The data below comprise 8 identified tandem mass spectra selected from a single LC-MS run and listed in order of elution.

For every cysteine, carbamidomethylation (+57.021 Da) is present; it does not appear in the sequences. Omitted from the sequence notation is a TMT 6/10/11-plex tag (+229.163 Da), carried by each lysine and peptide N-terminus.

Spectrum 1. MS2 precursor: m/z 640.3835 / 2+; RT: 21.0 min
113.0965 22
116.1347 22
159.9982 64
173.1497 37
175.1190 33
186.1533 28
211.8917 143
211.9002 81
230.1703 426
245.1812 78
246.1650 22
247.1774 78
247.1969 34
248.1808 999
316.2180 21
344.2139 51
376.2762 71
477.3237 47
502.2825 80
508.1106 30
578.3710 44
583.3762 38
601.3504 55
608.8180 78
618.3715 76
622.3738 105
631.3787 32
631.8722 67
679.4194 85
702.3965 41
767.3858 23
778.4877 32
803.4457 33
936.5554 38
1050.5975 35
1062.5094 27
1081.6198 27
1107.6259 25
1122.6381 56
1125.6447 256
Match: NGTVTTTK
Probability: 0.99
Explained intensity: 32%
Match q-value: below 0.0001
Peak annotations:
ion	m/z
whole tag	230.1703
a(1)	316.2180
b(1)	344.2139
y(1)	376.2762
y(2)	477.3237
b(3)	502.2825
y(3)	578.3710
b(4)	601.3504
precursor-H2O^2	631.3787
precursor-NH3^2	631.8722
y(4)	679.4194
b(5)	702.3965
y(5)	778.4877
b(6)	803.4457
y(7)	936.5554

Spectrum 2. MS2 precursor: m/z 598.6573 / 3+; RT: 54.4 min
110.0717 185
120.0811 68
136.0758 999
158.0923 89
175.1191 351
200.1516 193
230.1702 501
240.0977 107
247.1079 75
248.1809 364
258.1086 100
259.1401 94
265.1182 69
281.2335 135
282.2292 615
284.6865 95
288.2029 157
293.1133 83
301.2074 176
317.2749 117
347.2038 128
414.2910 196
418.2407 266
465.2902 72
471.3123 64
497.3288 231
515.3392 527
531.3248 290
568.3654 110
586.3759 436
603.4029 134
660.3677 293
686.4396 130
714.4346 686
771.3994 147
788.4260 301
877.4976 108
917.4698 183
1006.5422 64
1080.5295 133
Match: ALTAQYEQELAATR
Probability: 0.99
Explained intensity: 75%
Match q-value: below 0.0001
Peak annotations:
ion	m/z
imm(Y)	136.0758
y(1)-NH3	158.0923
y(1)	175.1191
whole tag	230.1702
int(EQ-H2O)	240.0977
int(EQ)	258.1086
y(2)-NH3	259.1401
int(YE-CO)	265.1182
int(YE)	293.1133
b(1)	301.2074
y(3)	347.2038
b(2)	414.2910
y(4)	418.2407
b(3)-H2O	497.3288
b(3)	515.3392
y(5)	531.3248
b(4)-H2O	568.3654
b(4)	586.3759
y(6)	660.3677
a(5)	686.4396
b(5)	714.4346
y(7)-NH3	771.3994
y(7)	788.4260
b(6)	877.4976
y(8)	917.4698
b(7)	1006.5422
y(9)	1080.5295

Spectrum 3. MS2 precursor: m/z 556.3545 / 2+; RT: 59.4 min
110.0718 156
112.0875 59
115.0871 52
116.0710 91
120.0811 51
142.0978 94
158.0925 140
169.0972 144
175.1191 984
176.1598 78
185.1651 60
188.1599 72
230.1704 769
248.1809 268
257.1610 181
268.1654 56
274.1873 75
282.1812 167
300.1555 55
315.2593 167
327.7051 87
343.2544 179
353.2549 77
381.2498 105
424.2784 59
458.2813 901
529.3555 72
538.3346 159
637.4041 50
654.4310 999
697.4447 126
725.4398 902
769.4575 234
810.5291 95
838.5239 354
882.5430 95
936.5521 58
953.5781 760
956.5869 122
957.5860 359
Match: LDVPAIVR
Probability: 0.99
Explained intensity: 73%
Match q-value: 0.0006
Peak annotations:
ion	m/z
imm(R-NH3)	112.0875
y(1)-NH3	158.0925
int(PA)	169.0972
y(1)	175.1191
whole tag	230.1704
y(2)-NH3	257.1610
int(VPA)	268.1654
y(2)	274.1873
int(PAI)	282.1812
a(1)	315.2593
b(1)	343.2544
int(VPAI)	381.2498
b(2)	458.2813
a(3)	529.3555
y(5)-NH3	538.3346
y(6)-NH3	637.4041
y(6)	654.4310
a(5)	697.4447
b(5)	725.4398
y(7)	769.4575
a(6)	810.5291
b(6)	838.5239

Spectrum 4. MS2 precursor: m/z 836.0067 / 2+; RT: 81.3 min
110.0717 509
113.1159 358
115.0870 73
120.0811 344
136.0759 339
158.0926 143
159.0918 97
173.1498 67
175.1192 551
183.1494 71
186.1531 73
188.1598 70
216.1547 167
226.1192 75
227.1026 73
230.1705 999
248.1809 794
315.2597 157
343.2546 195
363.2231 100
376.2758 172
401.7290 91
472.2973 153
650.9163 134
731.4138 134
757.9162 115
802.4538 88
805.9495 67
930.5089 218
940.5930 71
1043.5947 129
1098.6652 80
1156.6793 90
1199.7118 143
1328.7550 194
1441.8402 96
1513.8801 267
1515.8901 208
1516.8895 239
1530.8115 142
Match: LETSAAQLLVQLR
Probability: 0.99
Explained intensity: 41%
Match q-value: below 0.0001
Peak annotations:
ion	m/z
y(1)-NH3	158.0926
y(1)	175.1192
whole tag	230.1705
a(1)	315.2597
b(1)	343.2546
b(2)	472.2973
b(5)	731.4138
b(6)	802.4538
b(7)	930.5089
y(8)	940.5930
b(8)	1043.5947
y(10)	1098.6652
b(9)	1156.6793
y(11)	1199.7118
y(12)	1328.7550

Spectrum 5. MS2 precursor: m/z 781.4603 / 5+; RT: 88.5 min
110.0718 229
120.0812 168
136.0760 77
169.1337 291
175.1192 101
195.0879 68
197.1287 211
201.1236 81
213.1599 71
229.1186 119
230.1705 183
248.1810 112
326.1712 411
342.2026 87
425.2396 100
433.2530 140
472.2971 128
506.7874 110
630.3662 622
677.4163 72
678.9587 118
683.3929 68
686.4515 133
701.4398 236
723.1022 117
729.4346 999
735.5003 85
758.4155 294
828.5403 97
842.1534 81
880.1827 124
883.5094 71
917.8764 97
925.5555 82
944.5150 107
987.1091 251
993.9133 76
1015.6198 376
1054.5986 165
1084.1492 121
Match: IETGVPVEVLLVEEHGPGYWLTLVKPGKR
Probability: 0.99
Explained intensity: 81%
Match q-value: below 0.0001
Peak annotations:
ion	m/z
imm(H)	110.0718
imm(Y)	136.0760
int(VP-CO)	169.1337
y(1)	175.1192
int(HG)	195.0879
int(VP)	197.1287
int(VE-CO)	201.1236
int(VL)	213.1599
int(VE)	229.1186
whole tag	230.1705
int(PVE)	326.1712
int(EVL)	342.2026
int(VPVE)	425.2396
b(2)	472.2971
b(4)	630.3662
y(14)^3	677.4163
y(8)^2	678.9587
y(4)	686.4515
a(5)	701.4398
y(15)^3	723.1022
b(5)	729.4346
y(9)^2	735.5003
y(10)^2	828.5403
y(18)^3	842.1534
b(7)	925.5555
y(13)^2	987.1091
y(14)^2	1015.6198
b(8)	1054.5986
y(15)^2	1084.1492
Likely also present: EIPNVTFAADLSVPTINTGR, charge 3, m/z 782.10; its peaks: b(4) 683.3929, y(7) 758.4155, b(6) 883.5094, y(9) 944.5150

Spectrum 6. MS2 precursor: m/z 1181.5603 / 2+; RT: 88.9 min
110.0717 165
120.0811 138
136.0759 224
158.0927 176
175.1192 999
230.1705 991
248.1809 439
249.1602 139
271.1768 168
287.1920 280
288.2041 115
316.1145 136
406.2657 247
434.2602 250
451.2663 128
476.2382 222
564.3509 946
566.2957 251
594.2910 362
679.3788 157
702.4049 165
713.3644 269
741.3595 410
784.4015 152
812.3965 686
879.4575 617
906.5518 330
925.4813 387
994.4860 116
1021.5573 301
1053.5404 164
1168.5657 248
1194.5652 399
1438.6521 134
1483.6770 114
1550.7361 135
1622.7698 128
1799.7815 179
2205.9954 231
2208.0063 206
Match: GFCFAIQDAEDAEDIYIR
Probability: 0.99
Explained intensity: 78%
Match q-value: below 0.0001
Peak annotations:
ion	m/z
imm(F)	120.0811
imm(Y)	136.0759
y(1)-NH3	158.0927
y(1)	175.1192
whole tag	230.1705
y(2)-NH3	271.1768
b(1)	287.1920
y(2)	288.2041
int(DAE)	316.1145
a(2)	406.2657
b(2)	434.2602
y(3)	451.2663
y(4)	564.3509
a(3)	566.2957
b(3)	594.2910
y(5)	679.3788
a(4)	713.3644
b(4)	741.3595
a(5)	784.4015
b(5)	812.3965
y(7)	879.4575
b(6)	925.4813
y(8)	994.4860
b(7)	1053.5404
b(8)	1168.5657
y(10)	1194.5652
b(11)	1483.6770
y(13)	1550.7361

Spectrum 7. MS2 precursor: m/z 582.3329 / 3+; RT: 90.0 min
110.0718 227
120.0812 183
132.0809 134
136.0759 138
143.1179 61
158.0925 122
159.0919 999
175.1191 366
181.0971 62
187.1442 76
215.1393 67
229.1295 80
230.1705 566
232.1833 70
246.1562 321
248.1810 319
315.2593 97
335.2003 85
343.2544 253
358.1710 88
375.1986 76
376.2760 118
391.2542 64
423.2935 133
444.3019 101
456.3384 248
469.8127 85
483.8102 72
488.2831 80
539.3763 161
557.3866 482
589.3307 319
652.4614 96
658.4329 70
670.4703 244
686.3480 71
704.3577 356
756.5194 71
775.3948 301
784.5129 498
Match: LLTLNWADTLEAR
Probability: 0.99
Explained intensity: 76%
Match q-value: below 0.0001
Peak annotations:
ion	m/z
y(1)-NH3	158.0925
imm(W)	159.0919
y(1)	175.1191
int(LT-CO)	187.1442
int(LT)	215.1393
y(2)-NH3	229.1295
whole tag	230.1705
y(2)	246.1562
a(1)	315.2593
b(1)	343.2544
y(3)-NH3	358.1710
y(3)	375.1986
b(2)	456.3384
y(4)	488.2831
b(3)-H2O	539.3763
b(3)	557.3866
y(5)	589.3307
b(4)-H2O	652.4614
b(4)	670.4703
y(6)-H2O	686.3480
y(6)	704.3577
a(5)	756.5194
y(7)	775.3948
b(5)	784.5129

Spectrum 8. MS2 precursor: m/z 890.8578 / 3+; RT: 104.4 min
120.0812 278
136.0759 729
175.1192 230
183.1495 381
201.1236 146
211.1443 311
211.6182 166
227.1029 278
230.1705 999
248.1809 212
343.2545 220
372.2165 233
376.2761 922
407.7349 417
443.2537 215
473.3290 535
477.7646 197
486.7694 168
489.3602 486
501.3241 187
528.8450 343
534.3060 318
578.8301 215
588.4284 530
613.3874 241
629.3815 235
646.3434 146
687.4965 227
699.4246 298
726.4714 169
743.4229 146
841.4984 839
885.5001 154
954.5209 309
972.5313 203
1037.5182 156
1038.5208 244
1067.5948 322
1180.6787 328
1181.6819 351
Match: LAAQLDPELPIYETAEVVLK
Probability: 0.99
Explained intensity: 49%
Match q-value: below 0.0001
Peak annotations:
ion	m/z
imm(Y)	136.0759
whole tag	230.1705
b(1)	343.2545
y(1)	376.2761
y(2)	489.3602
y(3)	588.4284
b(4)	613.3874
y(4)	687.4965
b(5)	726.4714
b(6)	841.4984
b(8)	1067.5948
b(9)	1180.6787
b(9) 13C	1181.6819

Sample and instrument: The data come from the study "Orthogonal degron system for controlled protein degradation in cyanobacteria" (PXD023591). This one is from Synechococcus elongatus PCC 7942 = FACHB-805. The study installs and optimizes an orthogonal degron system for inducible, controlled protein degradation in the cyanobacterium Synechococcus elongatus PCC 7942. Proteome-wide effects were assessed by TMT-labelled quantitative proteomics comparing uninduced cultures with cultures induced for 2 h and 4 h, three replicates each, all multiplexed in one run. The sample: strain: PCC 7942; method: TMT labelling, nanoLC-MS/MS Q Exactive HF-X, HCD DDA; mixed conditions: uninduced, 2 h induced, 4 h induced degron system (3 replicates each). enzyme=trypsin.